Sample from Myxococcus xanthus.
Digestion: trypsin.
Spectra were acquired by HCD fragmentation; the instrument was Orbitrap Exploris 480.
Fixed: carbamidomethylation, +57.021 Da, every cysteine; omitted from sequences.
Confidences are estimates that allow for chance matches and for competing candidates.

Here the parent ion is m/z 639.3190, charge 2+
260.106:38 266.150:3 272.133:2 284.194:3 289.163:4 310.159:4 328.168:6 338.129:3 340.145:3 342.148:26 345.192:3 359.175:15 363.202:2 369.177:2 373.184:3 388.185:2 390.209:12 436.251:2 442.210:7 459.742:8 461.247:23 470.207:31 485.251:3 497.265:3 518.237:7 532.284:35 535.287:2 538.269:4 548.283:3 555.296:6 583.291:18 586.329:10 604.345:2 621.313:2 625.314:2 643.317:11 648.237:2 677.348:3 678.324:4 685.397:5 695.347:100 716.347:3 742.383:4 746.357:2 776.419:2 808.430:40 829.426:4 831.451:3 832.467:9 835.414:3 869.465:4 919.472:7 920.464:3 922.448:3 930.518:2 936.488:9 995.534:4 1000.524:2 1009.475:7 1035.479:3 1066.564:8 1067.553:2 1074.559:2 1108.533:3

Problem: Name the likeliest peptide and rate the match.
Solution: [-17.0265]-QVMQIYAATNR [0.99]

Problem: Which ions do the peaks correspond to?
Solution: y2 = 289.163, y3 = 390.209, y4 = 461.247, y5 = 532.284, y6 = 695.347, y7 = 808.430, y8 = 936.488, b3 = 342.148, b4 = 470.207, b5 = 583.291, b6 = 746.357, y2-NH3 = 272.133, y3-NH3 = 373.184, y6-NH3 = 678.324, y8-H2O²⁺ = 459.742, a4 = 442.210, a5 = 555.296, int MQ = 260.106, int VMQ = 359.175
Looks chimeric with: VAAPPPAATPAAPAPAAEKPVEKPGHQVTSPFVGTFYR [z=6] - y3 = 485.251, b7 = 604.345, y5 = 643.317, y6 = 742.383